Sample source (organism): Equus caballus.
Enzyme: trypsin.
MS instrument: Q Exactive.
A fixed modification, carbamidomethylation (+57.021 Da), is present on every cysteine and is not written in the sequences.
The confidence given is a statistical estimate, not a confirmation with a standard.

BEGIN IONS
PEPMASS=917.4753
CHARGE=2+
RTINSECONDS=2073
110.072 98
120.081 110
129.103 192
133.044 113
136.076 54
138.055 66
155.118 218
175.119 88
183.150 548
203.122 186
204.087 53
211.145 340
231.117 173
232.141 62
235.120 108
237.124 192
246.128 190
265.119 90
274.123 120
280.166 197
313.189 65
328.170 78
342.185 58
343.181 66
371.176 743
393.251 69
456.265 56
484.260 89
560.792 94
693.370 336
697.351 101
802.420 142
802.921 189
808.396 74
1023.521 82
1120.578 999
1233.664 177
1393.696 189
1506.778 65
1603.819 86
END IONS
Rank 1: VMPICLPSKDYAQVGR - 99%
Modifications: only the fixed ones
Elemental formula: C80H132N22O23S2
Theoretical neutral mass: 1832.9277 Da
Error: +4.5 ppm
Share of listed intensity explained: 78%
Backbone bonds with an ion: 10 of 15
From protein: Haptoglobin (LOC100067869, F6XWM5)
Protein's organism: Equus caballus
Measured neutral mass: 1832.936 Da
Residues the ladder does not order: V1-M2, S8-K9, Y11-V14
Interpreted peaks:
y10 1120.578
PIC internal 371.176
PI-28 internal 183.150
PI internal 211.145
y6 693.370
IC-28 internal 246.128
y12 1393.696
y14^2+ 13C 802.921
a2 203.122
y11 1233.664
b2 231.117
y14^2+ 802.420
IC internal 274.123
immonium C(cam) 133.044
y12^2+ 697.351
y10^2+ 560.792
PICL internal 484.260
y1 175.119
y14 1603.819
y9 1023.521
b3 328.170
y7 808.396
PSK internal 313.189
y13 1506.778
y2 232.141
MPI internal 342.185
immonium Y 136.076